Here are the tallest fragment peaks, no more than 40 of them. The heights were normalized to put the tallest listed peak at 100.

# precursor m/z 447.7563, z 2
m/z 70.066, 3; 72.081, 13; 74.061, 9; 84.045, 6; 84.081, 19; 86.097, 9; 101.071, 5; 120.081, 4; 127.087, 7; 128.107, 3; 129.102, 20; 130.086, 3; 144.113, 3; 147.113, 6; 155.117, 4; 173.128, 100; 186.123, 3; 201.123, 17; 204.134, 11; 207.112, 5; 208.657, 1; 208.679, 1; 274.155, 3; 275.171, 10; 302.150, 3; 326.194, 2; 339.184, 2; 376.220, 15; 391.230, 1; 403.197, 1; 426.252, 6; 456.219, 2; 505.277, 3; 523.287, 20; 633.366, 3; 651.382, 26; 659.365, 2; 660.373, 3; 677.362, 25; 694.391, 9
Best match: TVK(+43.01)FTAGK
Confidence: likely, 80%
Not ruled out: (+43.01)-TVKFTAGK (unlikely, 10%)
Matched peaks, taking the likeliest candidate: a2+ (173.13), y6-NH3+ (677.36), y5+ (523.29), y1-H2O+ (129.10), immonium K-NH3 (84.08), b2+ (201.12), y4+ (376.22), immonium V (72.08), y2+ (204.13), y3+ (275.17), a1+ (74.06), y6+ (694.39), y1+ (147.11), immonium F (120.08), y1-NH3+ (130.09), y5-H2O+ (505.28), y2-H2O+ (186.12), y6-NH3++ (339.18)

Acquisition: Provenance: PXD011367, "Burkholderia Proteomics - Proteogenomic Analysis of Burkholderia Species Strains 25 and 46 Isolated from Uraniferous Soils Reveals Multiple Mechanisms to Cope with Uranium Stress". Sample from Burkholderia sp. H5.7(2011). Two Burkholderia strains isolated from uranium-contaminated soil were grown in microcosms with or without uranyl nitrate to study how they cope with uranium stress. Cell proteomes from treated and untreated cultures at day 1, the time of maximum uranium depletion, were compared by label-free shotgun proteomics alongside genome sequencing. Experimental condition: strain: SRS-46; genome: SAMN08567954; material: cells; treatment: untreated (no uranium); dose: 0 µM uranium; time: 1 day; medium: 4 M medium with 0.04% yeast extract. Digestion protease: trypsin. Instrument | Q Exactive.